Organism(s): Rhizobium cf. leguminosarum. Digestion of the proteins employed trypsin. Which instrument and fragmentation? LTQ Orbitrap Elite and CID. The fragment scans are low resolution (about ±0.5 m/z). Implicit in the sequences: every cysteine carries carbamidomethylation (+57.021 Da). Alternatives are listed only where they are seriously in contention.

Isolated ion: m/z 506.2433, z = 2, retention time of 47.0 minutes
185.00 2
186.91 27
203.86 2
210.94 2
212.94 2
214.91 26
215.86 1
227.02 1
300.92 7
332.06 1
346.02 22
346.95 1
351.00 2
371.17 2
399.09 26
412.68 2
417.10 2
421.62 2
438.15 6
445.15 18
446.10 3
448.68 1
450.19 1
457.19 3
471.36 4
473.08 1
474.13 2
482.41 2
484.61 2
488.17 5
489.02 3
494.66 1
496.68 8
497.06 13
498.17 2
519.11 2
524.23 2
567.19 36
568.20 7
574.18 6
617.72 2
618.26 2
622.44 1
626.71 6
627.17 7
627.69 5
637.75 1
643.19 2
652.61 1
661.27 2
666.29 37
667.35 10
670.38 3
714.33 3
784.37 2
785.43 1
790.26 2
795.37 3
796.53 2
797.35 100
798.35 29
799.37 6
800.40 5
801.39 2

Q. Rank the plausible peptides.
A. DVMVESFGK, probability 0.99

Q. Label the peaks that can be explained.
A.
mz,ion
438.15,y4+
567.19,y5+ +E
666.29,y6+ +V
797.35,y7+ +M
399.09,y7++
214.91,b2+ +DV
346.02,b3+ +M
445.15,b4+ +V
574.18,b5+ +E
661.27,b6+ +S
186.91,a2+ or y2-NH3+
497.06,precursor-H2O++
446.10,b4+ iso1
568.20,y5+ iso1
667.35,y6+ iso1
798.35,y7+ iso1

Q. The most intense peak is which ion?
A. m/z 797.35 is y7+: the last 7 residues (MVESFGK), charge 1+.